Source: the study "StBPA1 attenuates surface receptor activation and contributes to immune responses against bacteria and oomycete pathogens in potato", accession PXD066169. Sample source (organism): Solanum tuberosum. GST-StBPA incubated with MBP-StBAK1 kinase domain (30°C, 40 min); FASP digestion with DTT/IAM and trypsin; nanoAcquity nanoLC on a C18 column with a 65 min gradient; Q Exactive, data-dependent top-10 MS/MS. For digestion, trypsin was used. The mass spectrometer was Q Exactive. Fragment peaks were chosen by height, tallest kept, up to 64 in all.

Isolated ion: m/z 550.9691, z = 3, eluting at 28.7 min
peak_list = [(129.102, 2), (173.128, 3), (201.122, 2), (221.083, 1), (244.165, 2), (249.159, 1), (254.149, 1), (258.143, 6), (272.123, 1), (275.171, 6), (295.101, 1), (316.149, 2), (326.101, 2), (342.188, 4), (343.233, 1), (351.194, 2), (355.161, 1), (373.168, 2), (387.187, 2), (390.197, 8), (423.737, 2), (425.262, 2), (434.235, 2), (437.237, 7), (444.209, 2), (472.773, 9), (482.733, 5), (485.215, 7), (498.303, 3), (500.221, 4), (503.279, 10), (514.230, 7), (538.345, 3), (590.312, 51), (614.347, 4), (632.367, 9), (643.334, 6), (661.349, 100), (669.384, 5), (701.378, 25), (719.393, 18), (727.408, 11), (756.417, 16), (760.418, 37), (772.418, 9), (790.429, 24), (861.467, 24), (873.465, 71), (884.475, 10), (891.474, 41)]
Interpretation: KITSTTSATVASLDQK
Chance of being right: 0.99
Also possible: n/a
Modified residues: none; Intensity explained: 81%; Bond coverage: 9 of 15; Observed mass: 1649.885 Da; Specificity: one end was not made by the enzyme; Stretches of unproven order: K1-T3, S4-S7, Q15-K16
Labelled peaks:
y1-H2O	129.10
internal TV-CO	173.13
internal TV	201.12
y2-NH3	258.14
y2	275.17
internal SLD	316.15
b3	343.23
b7-H2O 2+	351.19
y3-NH3	373.17
internal ASLD	387.19
y3	390.20
b9-H2O 2+	437.24
internal SLDQ	444.21
y4	503.28
y5	590.31
b6-H2O	614.35
y6-H2O	643.33
y6	661.35
b7-H2O	701.38
b7	719.39
y7	760.42
b8-H2O	772.42
b8	790.43
y8	861.47
b9-H2O	873.47
b9	891.47